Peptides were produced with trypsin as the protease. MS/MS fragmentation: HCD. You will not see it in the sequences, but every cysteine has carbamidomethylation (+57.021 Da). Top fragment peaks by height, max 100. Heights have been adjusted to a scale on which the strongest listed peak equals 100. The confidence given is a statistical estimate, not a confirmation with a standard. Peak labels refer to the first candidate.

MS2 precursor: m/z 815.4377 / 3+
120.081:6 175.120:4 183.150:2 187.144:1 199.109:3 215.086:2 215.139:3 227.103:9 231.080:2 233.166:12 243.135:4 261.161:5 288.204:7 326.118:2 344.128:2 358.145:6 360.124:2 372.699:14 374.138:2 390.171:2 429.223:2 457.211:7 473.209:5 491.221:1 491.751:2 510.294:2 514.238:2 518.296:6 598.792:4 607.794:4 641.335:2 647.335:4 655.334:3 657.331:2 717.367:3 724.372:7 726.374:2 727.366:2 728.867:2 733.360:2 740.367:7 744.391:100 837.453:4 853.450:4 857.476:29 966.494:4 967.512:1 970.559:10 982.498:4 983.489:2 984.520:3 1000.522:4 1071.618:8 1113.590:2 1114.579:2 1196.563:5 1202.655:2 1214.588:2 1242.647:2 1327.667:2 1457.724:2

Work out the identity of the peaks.
175.12 y1; 288.20 y2; 518.30 y4; 647.34 y5; 744.39 y6; 372.70 y6++; 857.48 y7; 970.56 y8; 1071.62 y9; 1202.66 y10; 261.16 b2; 733.36 b6; 1000.52 b9; 1242.65 b11; 726.37 y6-H2O; 727.37 y6-NH3; 233.17 a2; 187.14 int TL-CO; 199.11 int PE-CO; 215.14 int TL; 227.10 int PE; 243.14 int LE; 374.14 int PEM(+15.99); 473.21 int PEM(+15.99)V; 120.08 imm(F)

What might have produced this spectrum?
FIPEM(+15.99)VGPILEMTLIPETELR
P(correct): 99%